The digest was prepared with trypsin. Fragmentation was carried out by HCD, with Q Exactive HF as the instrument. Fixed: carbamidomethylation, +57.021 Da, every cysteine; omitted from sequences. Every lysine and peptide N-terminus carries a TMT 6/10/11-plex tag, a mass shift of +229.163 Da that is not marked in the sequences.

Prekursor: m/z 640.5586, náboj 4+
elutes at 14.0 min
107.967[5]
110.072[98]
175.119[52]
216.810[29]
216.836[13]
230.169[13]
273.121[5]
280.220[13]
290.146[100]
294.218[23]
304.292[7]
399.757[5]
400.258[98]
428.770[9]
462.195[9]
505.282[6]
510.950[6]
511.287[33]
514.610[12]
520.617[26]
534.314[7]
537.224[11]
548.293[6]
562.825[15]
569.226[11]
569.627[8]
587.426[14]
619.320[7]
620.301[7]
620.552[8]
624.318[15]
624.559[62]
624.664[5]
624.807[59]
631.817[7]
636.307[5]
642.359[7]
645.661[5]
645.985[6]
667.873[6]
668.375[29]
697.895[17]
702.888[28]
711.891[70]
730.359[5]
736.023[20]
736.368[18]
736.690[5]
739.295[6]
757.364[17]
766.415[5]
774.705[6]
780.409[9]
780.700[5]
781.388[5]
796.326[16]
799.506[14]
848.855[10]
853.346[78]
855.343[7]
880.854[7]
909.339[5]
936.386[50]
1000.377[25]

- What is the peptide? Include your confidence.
  #1 KPDGPGGGPGGSHM[Oxidation]GGNYGDDR	high

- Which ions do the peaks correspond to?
  290.146 is y2; 110.072 is immonium H; 400.258 is b3^2; 853.346 is y8; 711.891 is b12^2; 624.559 is p-CH4SO^4; 624.807 is p-CH4SO^4 M+1; 175.119 is y1; 936.386 is y9-CH4SO; 668.375 is b11^2; 702.888 is b12-H2O^2; 520.617 is b13^3; 1000.377 is y9; 294.218 is b1^2; 757.364 is b20^3; 796.326 is y7; 562.825 is b8^2; 799.506 is b3; 587.426 is b1; 230.169 is cleaved tag; 569.226 is y10^2; 537.224 is y10-CH4SO^2; 848.855 is y19-CH4SO^2; 462.195 is y4; 780.409 is b13^2; 428.770 is b4^2; 569.627 is b14^3; 880.854 is y19^2; 534.314 is b7^2; 739.295 is y6; 645.661 is b17^3; 636.307 is p-NH3^4; 273.121 is y2-NH3

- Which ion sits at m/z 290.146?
  The peak at m/z 290.146 is assigned to y2, which represents the last 2 residues (DR), charge 1+.